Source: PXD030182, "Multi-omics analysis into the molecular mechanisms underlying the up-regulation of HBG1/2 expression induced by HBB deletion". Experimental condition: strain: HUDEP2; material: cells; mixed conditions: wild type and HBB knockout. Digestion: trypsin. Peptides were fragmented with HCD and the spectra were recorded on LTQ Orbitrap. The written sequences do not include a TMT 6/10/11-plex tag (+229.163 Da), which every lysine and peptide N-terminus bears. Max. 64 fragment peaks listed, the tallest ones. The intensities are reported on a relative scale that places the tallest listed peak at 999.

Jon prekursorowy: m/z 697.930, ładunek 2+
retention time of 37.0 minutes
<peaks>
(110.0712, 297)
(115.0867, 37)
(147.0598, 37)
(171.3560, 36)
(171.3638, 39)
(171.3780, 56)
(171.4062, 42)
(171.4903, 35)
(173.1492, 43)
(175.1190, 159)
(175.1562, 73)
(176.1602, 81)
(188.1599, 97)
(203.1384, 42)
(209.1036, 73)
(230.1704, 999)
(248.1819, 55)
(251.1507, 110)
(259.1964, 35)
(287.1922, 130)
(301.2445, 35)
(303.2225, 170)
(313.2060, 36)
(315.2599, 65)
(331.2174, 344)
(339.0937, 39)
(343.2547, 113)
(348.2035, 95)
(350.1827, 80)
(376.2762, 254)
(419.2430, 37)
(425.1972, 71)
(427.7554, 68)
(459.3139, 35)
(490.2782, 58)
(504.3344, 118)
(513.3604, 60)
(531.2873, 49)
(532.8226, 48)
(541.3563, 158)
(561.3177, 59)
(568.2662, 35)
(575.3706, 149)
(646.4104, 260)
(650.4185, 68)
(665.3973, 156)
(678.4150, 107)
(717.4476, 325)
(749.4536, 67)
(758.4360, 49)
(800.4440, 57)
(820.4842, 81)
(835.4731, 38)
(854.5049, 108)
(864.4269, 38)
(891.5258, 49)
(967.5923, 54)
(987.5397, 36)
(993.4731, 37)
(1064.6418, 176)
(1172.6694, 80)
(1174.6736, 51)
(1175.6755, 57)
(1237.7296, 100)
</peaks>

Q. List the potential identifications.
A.
#1 TPLHAAAQK: 99%

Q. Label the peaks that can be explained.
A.
- 230.17: tag ion
- 331.22: b1
- 717.45: y5
- 110.07: imm H
- 646.41: y4
- 376.28: y1
- 1064.64: y8
- 303.22: a1
- 541.36: b3
- 575.37: y3
- 504.33: y2
- 251.15: int. LH
- 854.50: y6
- 678.42: b4
- 348.20: int. PLH
- 820.48: b6
- 209.10: int. HA
- 427.76: y6²⁺
- 650.42: a4
- 749.45: b5
- 513.36: a3
- 561.32: int. PLHAAA
- 490.28: int. PLHAA
- 967.59: y7
- 891.53: b7
- 532.82: y8²⁺
- 419.24: y6-NH3²⁺

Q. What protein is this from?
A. Histone-lysine N-methyltransferase EHMT2 (EHMT2, Q96KQ7), residues 687 to 695.

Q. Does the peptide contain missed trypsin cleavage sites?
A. There are none.

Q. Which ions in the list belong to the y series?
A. y1, y2, y3, y4, y5, y6, y7 and y8.